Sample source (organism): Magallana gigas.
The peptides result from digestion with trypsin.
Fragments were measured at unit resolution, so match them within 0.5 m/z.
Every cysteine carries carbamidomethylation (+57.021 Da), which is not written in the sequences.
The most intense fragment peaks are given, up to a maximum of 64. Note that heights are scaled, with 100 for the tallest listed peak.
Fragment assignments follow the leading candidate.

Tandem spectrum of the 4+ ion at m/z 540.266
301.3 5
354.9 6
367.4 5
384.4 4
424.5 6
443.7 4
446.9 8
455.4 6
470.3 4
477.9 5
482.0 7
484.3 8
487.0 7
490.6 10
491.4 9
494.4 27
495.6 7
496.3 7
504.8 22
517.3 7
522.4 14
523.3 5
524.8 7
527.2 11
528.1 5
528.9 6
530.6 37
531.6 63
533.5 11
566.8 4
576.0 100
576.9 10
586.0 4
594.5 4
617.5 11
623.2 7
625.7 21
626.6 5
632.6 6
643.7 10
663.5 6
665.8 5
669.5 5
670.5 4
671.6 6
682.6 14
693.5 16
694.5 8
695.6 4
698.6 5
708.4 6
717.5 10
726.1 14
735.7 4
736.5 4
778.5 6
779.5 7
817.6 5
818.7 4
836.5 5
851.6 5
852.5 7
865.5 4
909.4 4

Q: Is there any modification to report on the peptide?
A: No modification to report.

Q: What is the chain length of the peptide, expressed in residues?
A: Its length is 19 residues.

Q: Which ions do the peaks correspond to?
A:
  470.3 y4
  494.4 y9++
  576.0 y10++ +Y
  625.7 y11++ +V
  682.6 y12++ +N
  726.1 y13++ +S
  522.4 b4
  708.4 b6 +GE
  909.4 b8 +SN
  504.8 b9++ +V
  523.3 b4 isotope

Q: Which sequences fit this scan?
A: YKTEGESNVYTVGFIGEHK
Confidence: 99%